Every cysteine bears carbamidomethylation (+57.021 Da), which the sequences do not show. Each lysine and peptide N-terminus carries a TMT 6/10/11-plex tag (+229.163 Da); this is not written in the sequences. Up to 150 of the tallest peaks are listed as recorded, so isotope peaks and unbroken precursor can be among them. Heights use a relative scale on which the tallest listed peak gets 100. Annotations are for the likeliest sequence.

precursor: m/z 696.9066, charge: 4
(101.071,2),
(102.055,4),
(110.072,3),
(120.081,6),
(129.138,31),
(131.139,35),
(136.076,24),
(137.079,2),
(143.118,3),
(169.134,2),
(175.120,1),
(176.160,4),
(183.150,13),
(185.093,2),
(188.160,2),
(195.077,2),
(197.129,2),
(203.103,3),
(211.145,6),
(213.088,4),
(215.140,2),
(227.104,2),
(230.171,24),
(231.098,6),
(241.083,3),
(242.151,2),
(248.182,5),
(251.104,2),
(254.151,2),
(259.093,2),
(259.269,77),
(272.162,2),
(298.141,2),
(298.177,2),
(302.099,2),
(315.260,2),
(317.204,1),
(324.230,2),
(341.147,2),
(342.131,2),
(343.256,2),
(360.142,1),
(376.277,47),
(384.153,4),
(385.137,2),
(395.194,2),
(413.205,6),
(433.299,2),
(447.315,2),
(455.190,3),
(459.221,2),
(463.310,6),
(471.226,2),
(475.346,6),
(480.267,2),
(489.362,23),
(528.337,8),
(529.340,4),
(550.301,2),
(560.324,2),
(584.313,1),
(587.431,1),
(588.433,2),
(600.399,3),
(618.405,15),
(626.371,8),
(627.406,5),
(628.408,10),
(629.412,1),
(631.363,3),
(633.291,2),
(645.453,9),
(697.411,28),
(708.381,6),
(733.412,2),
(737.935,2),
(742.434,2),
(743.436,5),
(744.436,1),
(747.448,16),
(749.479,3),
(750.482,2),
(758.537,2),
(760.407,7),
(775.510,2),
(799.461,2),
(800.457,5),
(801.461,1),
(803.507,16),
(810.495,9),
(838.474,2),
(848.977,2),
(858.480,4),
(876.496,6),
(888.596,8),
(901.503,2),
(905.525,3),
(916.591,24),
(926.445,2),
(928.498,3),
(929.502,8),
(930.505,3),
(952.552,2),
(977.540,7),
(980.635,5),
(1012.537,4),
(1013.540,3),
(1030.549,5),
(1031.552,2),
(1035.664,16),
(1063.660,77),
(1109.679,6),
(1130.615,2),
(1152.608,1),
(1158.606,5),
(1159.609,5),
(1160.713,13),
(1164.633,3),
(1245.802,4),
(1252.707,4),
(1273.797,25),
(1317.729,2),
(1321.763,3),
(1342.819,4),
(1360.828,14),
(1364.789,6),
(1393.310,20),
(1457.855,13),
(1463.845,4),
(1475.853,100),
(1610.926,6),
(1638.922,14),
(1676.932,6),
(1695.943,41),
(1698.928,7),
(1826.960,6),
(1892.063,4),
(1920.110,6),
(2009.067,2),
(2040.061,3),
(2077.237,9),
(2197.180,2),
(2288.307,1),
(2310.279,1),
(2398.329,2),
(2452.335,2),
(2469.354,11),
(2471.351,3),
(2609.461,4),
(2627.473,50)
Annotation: 102.055 E immonium, 129.138 reporter, 131.139 reporter, 136.076 Y immonium, 137.079 Y immonium isotope, 230.171 whole tag, 317.204 b1, 376.277 y1, 475.346 y2, 480.267 b2, 588.433 y3, 645.453 y4, 708.381 b4, 758.537 y5, 838.474 b11++, 1109.679 y8, 1321.763 y10, 1364.789 b8, 1463.845 b9, 1826.960 b12, 2009.067 b14-H2O, 2077.237 y15, 2197.180 b16, 2288.307 y17-NH3, 2310.279 b17
Possible sequences:
- SYIDKGELVPDEVTIGIVK + a sodium ion in place of a proton (+21.982 Da) (site open), 40%

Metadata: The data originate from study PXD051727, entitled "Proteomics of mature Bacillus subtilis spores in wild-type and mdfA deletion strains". Source organism: Bacillus subtilis PY79. Sample conditions: strain: PY79; material: mature spores; extract: high pH reversed-phase peptide fraction; fraction: 4. Proteolysis: trypsin. Tandem mass spectra were obtained on Orbitrap Fusion.